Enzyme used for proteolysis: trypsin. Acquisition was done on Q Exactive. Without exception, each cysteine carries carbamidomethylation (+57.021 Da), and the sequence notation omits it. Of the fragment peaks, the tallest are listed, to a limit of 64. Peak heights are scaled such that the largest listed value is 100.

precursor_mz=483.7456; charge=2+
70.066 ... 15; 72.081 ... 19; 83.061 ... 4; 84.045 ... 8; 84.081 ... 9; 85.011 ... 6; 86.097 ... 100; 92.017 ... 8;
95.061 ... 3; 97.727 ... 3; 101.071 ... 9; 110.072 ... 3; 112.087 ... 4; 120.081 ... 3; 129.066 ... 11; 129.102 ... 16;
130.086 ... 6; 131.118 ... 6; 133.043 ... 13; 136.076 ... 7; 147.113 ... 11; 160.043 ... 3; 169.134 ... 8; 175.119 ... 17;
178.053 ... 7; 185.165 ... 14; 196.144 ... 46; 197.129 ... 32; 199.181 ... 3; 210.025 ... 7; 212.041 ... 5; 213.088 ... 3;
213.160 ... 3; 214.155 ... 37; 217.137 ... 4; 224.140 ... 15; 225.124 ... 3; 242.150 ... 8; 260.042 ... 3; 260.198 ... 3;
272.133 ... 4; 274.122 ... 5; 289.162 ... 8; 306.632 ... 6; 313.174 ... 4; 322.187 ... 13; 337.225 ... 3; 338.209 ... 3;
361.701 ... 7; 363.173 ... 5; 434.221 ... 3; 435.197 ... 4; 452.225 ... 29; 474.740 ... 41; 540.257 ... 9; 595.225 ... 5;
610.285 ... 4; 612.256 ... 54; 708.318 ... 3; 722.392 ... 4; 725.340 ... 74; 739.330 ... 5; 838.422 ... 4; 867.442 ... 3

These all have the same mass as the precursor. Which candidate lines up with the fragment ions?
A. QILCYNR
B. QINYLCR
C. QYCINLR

Answer: A

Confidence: almost certain, 99%
Fragment ions:
84.045  immonium Q-NH3
86.097  immonium L/I
101.071  a1
112.087  immonium R-NH3
133.043  immonium C(cam)
136.076  immonium Y
175.119  y1
214.155  a2
224.140  b2-H2O
225.124  b2-NH3
242.150  b2
272.133  y2-NH3
274.122  internal LC
289.162  y2
306.632  y4^2
337.225  b3-H2O
338.209  b3-NH3
363.173  y5^2
435.197  y3-NH3
452.225  y3
474.740  p-H2O^2
595.225  y4-NH3
612.256  y4
708.318  y5-NH3
725.340  y5
838.422  y6